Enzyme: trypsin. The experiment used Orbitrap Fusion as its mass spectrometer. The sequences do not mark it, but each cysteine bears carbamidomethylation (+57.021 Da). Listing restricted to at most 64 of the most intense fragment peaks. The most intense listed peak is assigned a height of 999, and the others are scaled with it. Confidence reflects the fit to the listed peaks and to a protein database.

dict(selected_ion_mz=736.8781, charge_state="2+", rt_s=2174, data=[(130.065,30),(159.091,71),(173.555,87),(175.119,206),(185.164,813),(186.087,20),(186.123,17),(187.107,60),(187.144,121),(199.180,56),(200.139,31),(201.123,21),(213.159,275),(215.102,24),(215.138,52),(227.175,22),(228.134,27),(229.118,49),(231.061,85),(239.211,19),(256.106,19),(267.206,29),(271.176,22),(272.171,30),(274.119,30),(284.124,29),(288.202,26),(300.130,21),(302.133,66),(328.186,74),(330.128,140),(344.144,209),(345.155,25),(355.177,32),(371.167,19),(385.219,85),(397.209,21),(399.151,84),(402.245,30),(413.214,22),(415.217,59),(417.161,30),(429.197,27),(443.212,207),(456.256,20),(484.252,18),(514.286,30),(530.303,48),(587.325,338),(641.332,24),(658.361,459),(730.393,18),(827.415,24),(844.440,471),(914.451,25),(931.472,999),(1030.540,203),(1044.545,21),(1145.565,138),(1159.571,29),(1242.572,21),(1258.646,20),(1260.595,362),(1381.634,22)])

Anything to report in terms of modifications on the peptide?
None.

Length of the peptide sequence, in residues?
The peptide has 13 residues.

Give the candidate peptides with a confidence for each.
VIDDVSWAGQNIR - high

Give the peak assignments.
* 175.119 = y(1)
* 288.202 = y(2)
* 402.245 = y(3)
* 530.303 = y(4)
* 587.325 = y(5)
* 658.361 = y(6)
* 844.440 = y(7)
* 931.472 = y(8)
* 1030.540 = y(9)
* 1145.565 = y(10)
* 1260.595 = y(11)
* 213.159 = b(2)
* 328.186 = b(3)
* 443.212 = b(4)
* 271.176 = y(2)-NH3
* 385.219 = y(3)-NH3
* 641.332 = y(6)-NH3
* 827.415 = y(7)-NH3
* 914.451 = y(8)-NH3
* 1242.572 = y(11)-H2O
* 185.164 = a(2)
* 415.217 = a(4)
* 186.087 = internal-GQ
* 187.107 = internal-VS
* 200.139 = internal-NI-CO
* 201.123 = internal-ID-CO
* 215.102 = internal-DV
* 228.134 = internal-NI
* 229.118 = internal-ID
* 231.061 = internal-DD
* 256.106 = internal-SW-H2O
* 274.119 = internal-SW
* 284.124 = internal-DVS-H2O
* 300.130 = internal-GQN
* 302.133 = internal-DVS
* 330.128 = internal-DDV
* 344.144 = internal-IDD
* 345.155 = internal-SWA
* 371.167 = internal-AGQN
* 413.214 = internal-GQNI
* 417.161 = internal-DDVS
* 159.091 = Imm-W

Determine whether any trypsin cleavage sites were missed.
No site was missed.